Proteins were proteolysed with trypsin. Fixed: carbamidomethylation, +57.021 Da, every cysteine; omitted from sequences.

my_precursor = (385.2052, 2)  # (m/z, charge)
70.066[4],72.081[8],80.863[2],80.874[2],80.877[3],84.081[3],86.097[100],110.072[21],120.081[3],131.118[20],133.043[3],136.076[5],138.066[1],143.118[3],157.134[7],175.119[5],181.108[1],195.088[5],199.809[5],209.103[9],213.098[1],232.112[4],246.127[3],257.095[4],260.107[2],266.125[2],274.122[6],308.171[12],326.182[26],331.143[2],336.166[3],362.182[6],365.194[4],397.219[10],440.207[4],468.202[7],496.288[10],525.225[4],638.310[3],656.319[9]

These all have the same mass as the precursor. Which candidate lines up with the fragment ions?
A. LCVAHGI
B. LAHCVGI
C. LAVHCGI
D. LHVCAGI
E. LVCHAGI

A

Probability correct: 98%
Matched peaks: y_3 = 326.182 | y_4 = 397.219 | y_5 = 496.288 | y_6 = 656.319 | b_2 = 274.122 | b_6 = 638.310 | y_3-H2O = 308.171 | a_2 = 246.127 | internal-AH-CO = 181.108 | internal-HG = 195.088 | internal-AH = 209.103 | internal-CV-CO = 232.112 | internal-CV = 260.107 | internal-AHG = 266.125 | internal-CVA = 331.143 | internal-VAHG = 365.194 | internal-CVAH = 468.202 | imm. V = 72.081 | imm. L/I = 86.097 | imm. H = 110.072 | imm. C(cam) = 133.043